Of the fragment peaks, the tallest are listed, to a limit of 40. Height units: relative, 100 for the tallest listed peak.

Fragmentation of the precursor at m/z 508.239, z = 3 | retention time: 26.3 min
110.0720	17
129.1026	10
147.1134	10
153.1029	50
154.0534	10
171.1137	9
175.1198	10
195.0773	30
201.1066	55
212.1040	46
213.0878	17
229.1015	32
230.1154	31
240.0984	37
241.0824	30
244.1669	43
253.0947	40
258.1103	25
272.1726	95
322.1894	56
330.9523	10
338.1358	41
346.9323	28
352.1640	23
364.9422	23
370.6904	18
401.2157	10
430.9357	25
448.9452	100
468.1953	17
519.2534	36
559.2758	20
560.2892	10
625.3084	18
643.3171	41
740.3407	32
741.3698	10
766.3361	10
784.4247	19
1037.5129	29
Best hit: QEPMPTVDSHEPR [99%]
From protein: Jupiter microtubule associated homolog 2 (JPT2, Q9H910)
Protein positions: 154-166
Fragment assignments: 110.0720 H immonium | 175.1198 y1 | 230.1154 a2 | 240.0984 b2-H2O | 241.0824 b2-NH3 | 258.1103 b2 | 272.1726 y2 | 338.1358 b3-NH3 | 401.2157 y3 | 468.1953 b4-H2O | 519.2534 y9++ | 625.3084 y5 | 740.3407 y6 | 1037.5129 y9

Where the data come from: The sample is from Homo sapiens. Fragmentation | HCD.